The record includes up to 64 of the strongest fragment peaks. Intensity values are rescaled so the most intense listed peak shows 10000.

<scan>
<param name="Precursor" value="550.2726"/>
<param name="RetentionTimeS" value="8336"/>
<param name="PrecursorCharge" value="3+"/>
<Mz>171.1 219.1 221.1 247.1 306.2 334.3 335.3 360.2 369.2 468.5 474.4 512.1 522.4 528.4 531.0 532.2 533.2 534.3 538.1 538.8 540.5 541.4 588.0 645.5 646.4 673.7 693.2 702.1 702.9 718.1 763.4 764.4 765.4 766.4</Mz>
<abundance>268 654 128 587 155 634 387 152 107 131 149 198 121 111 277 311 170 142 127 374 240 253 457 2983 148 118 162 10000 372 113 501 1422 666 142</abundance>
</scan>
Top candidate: DMLDNINC(cam)LLDGKK
Reliability: 0.90
Modifications: carbamidomethylation on C8; Chemical formula: C68H117N19O24S2; Calculated mass: 1647.7960 Da; Observed mass: 1647.796 Da; Residues the ladder does not order: D1-M2, I6-K14
Peak identities: 219.1 is a2 | 247.1 is b2 | 531.0 is y9^2+ | 588.0 is y10^2+ | 645.5 is y11^2+ | 702.1 is y12^2+

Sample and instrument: Organism of origin: Magallana gigas. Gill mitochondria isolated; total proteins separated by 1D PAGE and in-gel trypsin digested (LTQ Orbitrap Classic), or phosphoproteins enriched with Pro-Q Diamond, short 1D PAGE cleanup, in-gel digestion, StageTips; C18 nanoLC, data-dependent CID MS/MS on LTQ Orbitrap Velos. The protein sample was treated with trypsin for digestion. Peptide fragmentation: CID. Fragment tolerance: 0.5 m/z.